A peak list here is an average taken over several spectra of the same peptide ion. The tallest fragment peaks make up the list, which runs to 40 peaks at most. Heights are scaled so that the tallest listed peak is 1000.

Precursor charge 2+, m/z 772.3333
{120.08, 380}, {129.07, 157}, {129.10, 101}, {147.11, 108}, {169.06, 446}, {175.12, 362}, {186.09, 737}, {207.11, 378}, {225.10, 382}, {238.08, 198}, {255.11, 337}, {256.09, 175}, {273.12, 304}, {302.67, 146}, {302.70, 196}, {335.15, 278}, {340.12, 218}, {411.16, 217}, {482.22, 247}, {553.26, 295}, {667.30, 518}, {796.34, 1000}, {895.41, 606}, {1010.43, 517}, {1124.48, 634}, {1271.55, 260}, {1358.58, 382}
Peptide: GQSFNDVENAFC(+57.02)R
Posterior probability: 99%
Modifications: carbamidomethylation on C12
Molecular formula: C64H94N20O23S
Theoretical neutral mass: 1542.6521 Da
Bond coverage: 11 of 12
Stretches of unproven order: G1-Q2
Annotation:
* 175.12 = y1
* 335.15 = y2
* 482.22 = y3
* 553.26 = y4
* 667.30 = y5
* 796.34 = y6
* 895.41 = y7
* 1010.43 = y8
* 1124.48 = y9
* 1271.55 = y10
* 1358.58 = y11
* 186.09 = b2
* 273.12 = b3
* 169.06 = b2-NH3
* 255.11 = b3-H2O
* 256.09 = b3-NH3
* 120.08 = imm F

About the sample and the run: Sample source (organism): Escherichia coli. The spectra were recorded with HCD fragmentation.